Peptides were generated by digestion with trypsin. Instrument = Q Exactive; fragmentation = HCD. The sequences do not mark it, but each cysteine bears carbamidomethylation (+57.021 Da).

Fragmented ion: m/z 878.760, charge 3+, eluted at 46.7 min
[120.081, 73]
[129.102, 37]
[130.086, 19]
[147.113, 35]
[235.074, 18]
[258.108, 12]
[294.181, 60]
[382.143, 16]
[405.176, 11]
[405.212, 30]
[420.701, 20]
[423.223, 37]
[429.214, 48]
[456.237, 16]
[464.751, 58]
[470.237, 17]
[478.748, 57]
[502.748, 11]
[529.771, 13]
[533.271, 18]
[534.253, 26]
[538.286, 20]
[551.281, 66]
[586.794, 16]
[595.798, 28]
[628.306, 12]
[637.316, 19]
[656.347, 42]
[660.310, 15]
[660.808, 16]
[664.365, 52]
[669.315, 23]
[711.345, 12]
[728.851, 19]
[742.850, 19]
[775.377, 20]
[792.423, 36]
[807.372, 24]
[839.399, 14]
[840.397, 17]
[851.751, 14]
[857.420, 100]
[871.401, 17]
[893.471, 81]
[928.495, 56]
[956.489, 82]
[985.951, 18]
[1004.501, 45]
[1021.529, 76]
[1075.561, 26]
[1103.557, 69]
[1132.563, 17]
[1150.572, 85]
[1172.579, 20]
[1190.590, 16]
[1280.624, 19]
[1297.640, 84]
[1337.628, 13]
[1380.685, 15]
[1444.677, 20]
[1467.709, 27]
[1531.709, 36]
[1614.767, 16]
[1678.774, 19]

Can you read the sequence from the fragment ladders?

The precursor's neutral mass is 2633.258 Da, given m/z 878.760 and charge 3+.

Here is the y series, read from the C-terminus and starting from water plus a proton (19.018):
y1 147.113: +128.095 = K
y2 294.181: +147.068 = F
y3 423.223: +129.042 = E
y4 551.281: +128.058 = Q
y5 664.365: +113.084 = L/I
y6 792.423: +128.058 = Q
y7 893.471: +101.048 = T
y8 1021.529: +128.058 = Q
y9 1150.572: +129.043 = E
y10 1297.640: +147.068 = F
y11 1444.677: +147.037 = M(+15.99)
y12 1531.709: +87.032 = S
y13 1678.774: +147.065 = F
From the last y ion up to MH+: 955.49 = a stretch that the mass alone does not identify

b series, read from the N-terminus, beginning at a proton (1.007):
b? 656.347: +655.340 = a stretch that the mass alone does not identify
b? 857.420: +201.073 = a gap, perhaps N + S
b? 956.489: +99.069 = V
b? 1103.557: +147.068 = F
b? 1190.590: +87.033 = S
b? 1337.628: +147.038 = M(+15.99)

The steps fix [gap 655.340][gap 201.073]VFSM[Oxidation]FEQTQLQEFK, where a mass stands for residues that they leave open. Read L as L or I.

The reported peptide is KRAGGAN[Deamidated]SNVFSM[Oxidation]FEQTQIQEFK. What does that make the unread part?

KRAGGAN[Deamidated] accounts for the 655.340 gap (calc. 655.340).
SN accounts for the 201.073 gap (calc. 201.075).
Total: 2633.254 Da calculated, 2633.258 Da from the precursor.

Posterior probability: 0.90
Matched peaks: 857.420 b9, 1150.572 y9, 1297.640 y10, 956.489 b10, 893.471 y7, 1021.529 y8, 120.081 imm F, 1103.557 b11, 551.281 y4, 294.181 y2, 478.748 b10(2+), 928.495 a10, 664.365 y5, 429.214 b9(2+), 1004.501 y8-NH3, 656.347 b7, 423.223 y3, 129.102 y1-H2O, 1531.709 y12, 792.423 y6, 147.113 y1, 405.212 y3-H2O, 595.798 b12(2+), 1467.709 y12-CH4SO, 534.253 y4-NH3, 1075.561 a11, 807.372 b15(2+), 669.315 b13(2+), 420.701 b9-NH3(2+), 1444.677 y11, 1172.579 b12-H2O, 130.086 y1-NH3, 1280.624 y10-NH3, 1678.774 y13, 742.850 b14(2+), 235.074 int(SM[Oxidation]), 985.951 b18(2+), 533.271 y4-H2O, 840.397 b9-NH3, 470.237 b10-NH3(2+), 1132.563 y9-H2O, 871.401 b16(2+), 660.808 b13-NH3(2+), 1614.767 y13-CH4SO, 382.143 int(FSM[Oxidation]), 586.794 b12-H2O(2+), 1190.590 b12, 1380.685 y11-CH4SO, 660.310 b13-H2O(2+), 1337.628 b13, 258.108 int(EQ), 405.176 int(FEQ)